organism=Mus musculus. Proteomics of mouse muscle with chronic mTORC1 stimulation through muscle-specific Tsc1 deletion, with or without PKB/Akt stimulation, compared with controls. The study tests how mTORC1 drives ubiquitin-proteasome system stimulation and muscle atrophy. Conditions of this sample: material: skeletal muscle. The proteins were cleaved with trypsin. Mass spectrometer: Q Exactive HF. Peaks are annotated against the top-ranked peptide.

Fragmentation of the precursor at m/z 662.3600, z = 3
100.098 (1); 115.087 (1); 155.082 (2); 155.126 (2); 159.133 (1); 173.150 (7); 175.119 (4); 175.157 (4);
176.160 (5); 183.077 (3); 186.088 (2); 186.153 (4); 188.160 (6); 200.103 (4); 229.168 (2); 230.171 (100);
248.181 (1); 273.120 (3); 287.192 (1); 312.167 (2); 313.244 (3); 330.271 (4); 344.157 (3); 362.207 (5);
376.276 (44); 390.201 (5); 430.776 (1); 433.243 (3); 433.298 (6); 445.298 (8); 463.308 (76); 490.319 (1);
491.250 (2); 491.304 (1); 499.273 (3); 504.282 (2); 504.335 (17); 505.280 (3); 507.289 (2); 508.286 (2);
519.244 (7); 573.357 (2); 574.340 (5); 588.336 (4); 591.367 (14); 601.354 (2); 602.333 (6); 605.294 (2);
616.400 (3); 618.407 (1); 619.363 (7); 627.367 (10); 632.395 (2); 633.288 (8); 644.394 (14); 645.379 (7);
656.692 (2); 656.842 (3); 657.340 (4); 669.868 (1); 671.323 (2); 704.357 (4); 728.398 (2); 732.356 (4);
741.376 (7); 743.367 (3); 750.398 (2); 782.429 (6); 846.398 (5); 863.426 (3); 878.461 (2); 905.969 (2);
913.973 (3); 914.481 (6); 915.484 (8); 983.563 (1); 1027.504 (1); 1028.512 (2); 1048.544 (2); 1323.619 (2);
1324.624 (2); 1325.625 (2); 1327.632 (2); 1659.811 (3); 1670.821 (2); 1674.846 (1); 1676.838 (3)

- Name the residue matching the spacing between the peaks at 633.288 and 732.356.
  Gap 99.068: valine (V), residue mass 99.068.

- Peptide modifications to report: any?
  Yes. Present: a TMT 6/10/11-plex tag on the N-terminus, carbamidomethylation on C1, a TMT 6/10/11-plex tag on K6 and a TMT 6/10/11-plex tag on K11.

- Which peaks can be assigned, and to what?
  y(1) +K(+229.16) 376.276, y(2) +G 433.298, y(3) +A 504.335, y(4) +D 619.363, y(5) +Y 782.429, y(7)++ +NK(+229.16) 627.367, b(1) +(+229.16)-C(+57.02) 390.201, b(2) +E 519.244, b(3) +N 633.288, b(4) +V 732.356, b(5) +N 846.398, b(6)++ +K(+229.16) 602.333, b(8)++ +YD 741.376, y(4)-H2O 601.354, a(1) 362.207, a(2) 491.250, a(3) 605.294, a(4) 704.357, prec-NH3+++ 656.692, internal-NK(+229.16)YD 750.398, whole tag 230.171

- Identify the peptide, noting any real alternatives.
  (+229.16)-C(+57.02)ENVNK(+229.16)YDAGK(+229.16) [probable]

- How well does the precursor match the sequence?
  The expected m/z is 662.3625, making the error -3.8 ppm.